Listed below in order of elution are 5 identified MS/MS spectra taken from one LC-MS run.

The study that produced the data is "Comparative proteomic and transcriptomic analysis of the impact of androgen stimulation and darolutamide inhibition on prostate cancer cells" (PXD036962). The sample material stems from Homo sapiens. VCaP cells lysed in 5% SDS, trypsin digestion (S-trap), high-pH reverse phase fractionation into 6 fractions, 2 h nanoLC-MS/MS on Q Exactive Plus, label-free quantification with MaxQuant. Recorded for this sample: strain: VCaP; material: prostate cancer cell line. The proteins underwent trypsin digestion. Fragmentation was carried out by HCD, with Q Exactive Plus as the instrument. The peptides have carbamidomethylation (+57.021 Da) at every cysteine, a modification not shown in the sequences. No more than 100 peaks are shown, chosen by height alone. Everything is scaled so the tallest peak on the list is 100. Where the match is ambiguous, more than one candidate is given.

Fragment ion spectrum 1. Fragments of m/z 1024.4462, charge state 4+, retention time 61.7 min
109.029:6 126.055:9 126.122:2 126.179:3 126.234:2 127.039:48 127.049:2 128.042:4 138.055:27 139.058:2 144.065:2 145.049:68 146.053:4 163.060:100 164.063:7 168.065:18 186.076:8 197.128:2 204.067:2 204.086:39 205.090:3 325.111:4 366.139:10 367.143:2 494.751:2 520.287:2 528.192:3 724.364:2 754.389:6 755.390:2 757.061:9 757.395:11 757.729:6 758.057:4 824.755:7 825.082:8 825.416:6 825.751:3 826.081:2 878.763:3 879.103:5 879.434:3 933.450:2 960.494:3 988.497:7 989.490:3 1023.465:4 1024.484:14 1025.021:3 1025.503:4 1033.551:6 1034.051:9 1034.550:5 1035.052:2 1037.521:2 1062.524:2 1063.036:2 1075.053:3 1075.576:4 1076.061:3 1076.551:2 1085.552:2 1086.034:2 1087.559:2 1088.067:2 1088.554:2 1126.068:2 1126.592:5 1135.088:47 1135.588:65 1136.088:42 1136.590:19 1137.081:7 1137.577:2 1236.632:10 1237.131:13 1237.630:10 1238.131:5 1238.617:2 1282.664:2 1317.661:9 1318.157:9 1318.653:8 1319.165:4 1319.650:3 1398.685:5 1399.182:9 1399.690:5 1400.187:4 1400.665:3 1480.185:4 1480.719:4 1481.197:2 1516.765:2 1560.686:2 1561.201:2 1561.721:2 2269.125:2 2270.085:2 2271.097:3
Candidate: VPVSHSFPHPLYN(+2026.69)MSLLK picked at isotope +2, probability 0.90
Assignments:
ox HexNAc fragment: 138.06
ox HexNAc fragment M+1: 139.06
ox HexNAc fragment: 144.07
ox HexNAc-2H2O: 168.07
ox HexNAc-H2O: 186.08
b2: 197.13
ox HexNAc: 204.09
ox HexNAc M+1: 205.09
ox HexHexNAc: 366.14
ox HexHexNAc M+1: 367.14
b9^2+: 494.75
b5: 520.29
ox Hex2HexNAc: 528.19
b7: 754.39
b7 M+1: 755.39
Y1^3+: 757.06
Y1^3+ M+1: 757.40
Y1^3+ M+2: 757.73
Y1^3+ M+3: 758.06
Y2^3+: 824.76
Y2^3+ M+1: 825.08
Y2^3+ M+2: 825.42
Y2^3+ M+3: 825.75
Y3^3+: 878.76
Y3^3+ M+1: 879.10
Y3^3+ M+2: 879.43
b17^2+: 960.49
b9: 988.50
Y0^2+: 1033.55
Y0^2+ M+1: 1034.05
Y0^2+ M+2: 1034.55
Y0^2+ M+3: 1035.05
b10: 1085.55
Y1^2+: 1135.09
Y1^2+ M+1: 1135.59
Y1^2+ M+2: 1136.09
Y1^2+ M+3: 1136.59
Y2^2+: 1236.63
Y2^2+ M+1: 1237.13
Y2^2+ M+2: 1237.63
Y2^2+ M+3: 1238.13
Y3^2+: 1317.66
Y3^2+ M+1: 1318.16
Y3^2+ M+2: 1318.65
Y3^2+ M+3: 1319.17
Y4^2+: 1398.69
Y4^2+ M+1: 1399.18
Y4^2+ M+2: 1399.69
Y4^2+ M+3: 1400.19

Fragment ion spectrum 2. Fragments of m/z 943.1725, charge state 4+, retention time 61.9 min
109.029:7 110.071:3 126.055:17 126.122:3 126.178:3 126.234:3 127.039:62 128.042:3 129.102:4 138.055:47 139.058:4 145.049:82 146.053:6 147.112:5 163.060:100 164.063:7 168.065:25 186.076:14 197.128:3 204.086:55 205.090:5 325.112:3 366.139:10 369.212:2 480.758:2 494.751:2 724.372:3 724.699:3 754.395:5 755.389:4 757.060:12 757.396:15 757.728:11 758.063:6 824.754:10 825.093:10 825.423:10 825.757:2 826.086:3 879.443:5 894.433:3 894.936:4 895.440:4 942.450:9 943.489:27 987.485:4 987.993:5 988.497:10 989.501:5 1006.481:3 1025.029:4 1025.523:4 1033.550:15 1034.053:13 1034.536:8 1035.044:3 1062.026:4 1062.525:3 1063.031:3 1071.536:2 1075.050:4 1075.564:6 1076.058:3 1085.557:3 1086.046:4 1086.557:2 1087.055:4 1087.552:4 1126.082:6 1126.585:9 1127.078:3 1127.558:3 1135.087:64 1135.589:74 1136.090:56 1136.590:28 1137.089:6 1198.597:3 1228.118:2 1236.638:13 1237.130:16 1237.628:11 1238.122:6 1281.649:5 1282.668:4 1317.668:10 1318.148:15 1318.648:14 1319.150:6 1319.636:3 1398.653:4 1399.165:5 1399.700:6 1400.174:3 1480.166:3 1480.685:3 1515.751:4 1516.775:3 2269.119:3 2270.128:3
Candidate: VPVSHSFPHPLYN(+1702.58)MSLLK picked at isotope +1, probability 0.90
Assignments:
Imm-H: 110.07
y1-H2O: 129.10
ox HexNAc fragment: 138.06
ox HexNAc fragment M+1: 139.06
y1: 147.11
ox HexNAc-2H2O: 168.07
ox HexNAc-H2O: 186.08
b2: 197.13
ox HexNAc: 204.09
ox HexNAc M+1: 205.09
ox HexHexNAc: 366.14
b9^2+: 494.75
b7: 754.40
Y1^3+: 757.06
Y1^3+ M+1: 757.40
Y1^3+ M+2: 757.73
Y1^3+ M+3: 758.06
Y2^3+: 824.75
Y2^3+ M+1: 825.09
Y2^3+ M+2: 825.42
Y2^3+ M+3: 825.76
b16-H2O^2+: 894.94
b16-H2O^2+ M+1: 895.44
b9: 988.50
b9 M+1: 989.50
Y0^2+: 1033.55
Y0^2+ M+1: 1034.05
b10: 1085.56
b10 M+1: 1086.56
Y1^2+: 1135.09
Y1^2+ M+1: 1135.59
Y1^2+ M+2: 1136.09
Y1^2+ M+3: 1136.59
Y2^2+: 1236.64
Y2^2+ M+1: 1237.13
Y2^2+ M+2: 1237.63
Y2^2+ M+3: 1238.12
Y3^2+: 1317.67
Y4^2+: 1398.65
Y4^2+ M+1: 1399.17

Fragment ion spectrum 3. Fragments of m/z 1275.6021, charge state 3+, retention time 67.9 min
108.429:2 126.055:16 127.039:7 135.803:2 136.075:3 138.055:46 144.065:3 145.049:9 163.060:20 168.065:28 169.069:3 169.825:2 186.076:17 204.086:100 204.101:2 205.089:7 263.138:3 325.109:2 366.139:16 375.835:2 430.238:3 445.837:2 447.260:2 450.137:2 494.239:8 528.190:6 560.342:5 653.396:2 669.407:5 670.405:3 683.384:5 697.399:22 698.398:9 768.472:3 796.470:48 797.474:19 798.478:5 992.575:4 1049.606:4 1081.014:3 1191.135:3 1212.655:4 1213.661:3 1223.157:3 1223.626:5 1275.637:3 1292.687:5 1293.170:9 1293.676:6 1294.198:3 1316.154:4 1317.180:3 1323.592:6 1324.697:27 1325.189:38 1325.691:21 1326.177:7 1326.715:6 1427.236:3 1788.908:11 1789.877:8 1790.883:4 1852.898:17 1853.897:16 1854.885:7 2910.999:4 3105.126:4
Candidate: VYIIAHVPVGYLPSSQN(+1378.48)ITAM(+15.99)R picked at isotope +1, probability 0.90
Assignments:
Imm-Y: 136.08
ox HexNAc fragment: 138.06
ox HexNAc fragment: 144.07
ox HexNAc-2H2O: 168.07
ox HexNAc-2H2O M+1: 169.07
ox HexNAc-H2O: 186.08
ox HexNAc: 204.09
ox HexNAc M+1: 205.09
b2: 263.14
ox HexHexNAc: 366.14
y4-CH4SO: 430.24
b8^2+: 447.26
y4: 494.24
ox Hex2HexNAc: 528.19
b5: 560.34
a6: 669.41
a6 M+1: 670.41
b6: 697.40
b6 M+1: 698.40
a7: 768.47
b7: 796.47
b7 M+1: 797.47
b7 M+2: 798.48
b9: 992.58
b10: 1049.61
b11: 1212.66
b11 M+1: 1213.66
Y0^2+: 1223.16
Y1^2+: 1324.70
Y1^2+ M+1: 1325.19
Y1^2+ M+2: 1325.69

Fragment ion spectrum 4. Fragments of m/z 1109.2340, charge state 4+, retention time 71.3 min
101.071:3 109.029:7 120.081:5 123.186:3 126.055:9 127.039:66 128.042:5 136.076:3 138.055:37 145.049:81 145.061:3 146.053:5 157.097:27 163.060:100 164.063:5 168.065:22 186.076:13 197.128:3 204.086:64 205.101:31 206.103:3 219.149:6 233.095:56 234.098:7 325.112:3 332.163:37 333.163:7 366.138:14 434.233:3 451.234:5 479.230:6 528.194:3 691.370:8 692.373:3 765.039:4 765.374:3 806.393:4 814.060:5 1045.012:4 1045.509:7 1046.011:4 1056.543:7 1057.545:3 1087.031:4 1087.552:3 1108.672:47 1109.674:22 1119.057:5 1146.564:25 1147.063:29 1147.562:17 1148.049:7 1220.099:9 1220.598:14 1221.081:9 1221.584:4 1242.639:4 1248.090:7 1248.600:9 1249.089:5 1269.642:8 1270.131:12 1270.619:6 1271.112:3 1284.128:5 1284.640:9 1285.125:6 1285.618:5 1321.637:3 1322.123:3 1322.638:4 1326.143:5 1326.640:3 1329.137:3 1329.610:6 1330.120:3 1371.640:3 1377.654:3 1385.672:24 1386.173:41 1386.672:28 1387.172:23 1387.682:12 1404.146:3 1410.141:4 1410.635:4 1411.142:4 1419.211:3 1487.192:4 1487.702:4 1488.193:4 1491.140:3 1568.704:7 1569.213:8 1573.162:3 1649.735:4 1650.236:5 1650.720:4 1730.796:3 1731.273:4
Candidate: TMVFPVMYLN(+1864.63)ESVHIDKETASR picked at isotope +2, probability 0.90
Assignments:
Imm-F: 120.08
Imm-Y: 136.08
ox HexNAc fragment: 138.06
ox HexNAc-2H2O: 168.07
ox HexNAc-H2O: 186.08
int PV: 197.13
ox HexNAc: 204.09
a2: 205.10
a2 M+1: 206.10
b2: 233.10
b2 M+1: 234.10
b3: 332.16
b3 M+1: 333.16
ox HexHexNAc: 366.14
y4: 434.23
y8-H2O^2+: 451.23
b4: 479.23
ox Hex2HexNAc: 528.19
y6: 691.37
y6 M+1: 692.37
b7: 806.39
y18^2+: 1045.01
y18^2+ M+1: 1045.51
y18^2+ M+2: 1046.01
y9: 1056.54
y9 M+1: 1057.55
y11: 1242.64
Y0^2+: 1284.13
Y0^2+ M+1: 1284.64
Y1^2+: 1385.67
Y1^2+ M+1: 1386.17
Y1^2+ M+2: 1386.67
Y1^2+ M+3: 1387.17
Y2^2+: 1487.19
Y2^2+ M+1: 1487.70
Y2^2+ M+2: 1488.19

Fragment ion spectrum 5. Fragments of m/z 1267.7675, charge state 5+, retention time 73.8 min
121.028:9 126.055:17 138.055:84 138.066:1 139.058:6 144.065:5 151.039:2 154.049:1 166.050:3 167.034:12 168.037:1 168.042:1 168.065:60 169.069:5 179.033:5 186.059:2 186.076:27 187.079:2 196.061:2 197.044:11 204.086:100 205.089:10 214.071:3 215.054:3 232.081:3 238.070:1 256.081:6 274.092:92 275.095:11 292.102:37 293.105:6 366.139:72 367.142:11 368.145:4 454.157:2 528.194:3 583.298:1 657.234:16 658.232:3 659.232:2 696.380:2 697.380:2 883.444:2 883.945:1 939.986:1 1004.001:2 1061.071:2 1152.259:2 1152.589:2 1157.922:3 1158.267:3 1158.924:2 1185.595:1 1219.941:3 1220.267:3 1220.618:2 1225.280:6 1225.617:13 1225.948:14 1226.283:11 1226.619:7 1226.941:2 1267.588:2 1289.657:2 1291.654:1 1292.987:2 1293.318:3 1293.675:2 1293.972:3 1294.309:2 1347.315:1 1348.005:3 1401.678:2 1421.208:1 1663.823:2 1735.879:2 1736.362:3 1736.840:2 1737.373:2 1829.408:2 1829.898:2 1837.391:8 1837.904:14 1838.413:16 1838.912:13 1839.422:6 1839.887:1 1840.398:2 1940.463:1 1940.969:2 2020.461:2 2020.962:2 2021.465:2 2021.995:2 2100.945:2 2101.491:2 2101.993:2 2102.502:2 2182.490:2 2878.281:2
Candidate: GFQHLLHTLNQPNHQLQLTTGNGLFINESAK with an N-glycan of about 2864 Da, composition not settled, probability 0.90
Assignments:
ox HexNAc fragment: 138.06
ox HexNAc fragment M+1: 139.06
ox HexNAc fragment: 144.07
ox HexNAc-2H2O: 168.07
ox HexNAc-2H2O M+1: 169.07
ox HexNAc-H2O: 186.08
ox HexNAc-H2O M+1: 187.08
ox HexNAc: 204.09
ox HexNAc M+1: 205.09
ox HexHexNAc: 366.14
ox HexHexNAc M+1: 367.14
ox HexHexNAc M+2: 368.15
ox Hex2HexNAc: 528.19
b5: 583.30
b6: 696.38
b6 M+1: 697.38
b15^2+: 883.44
b15^2+ M+1: 883.95
b16^2+: 939.99
b17^2+: 1004.00
Y1^3+: 1225.28
Y1^3+ M+1: 1225.62
Y1^3+ M+2: 1225.95
Y1^3+ M+3: 1226.28
b11: 1289.66
Y2^3+: 1292.99
Y2^3+ M+1: 1293.32
Y0^2+: 1735.88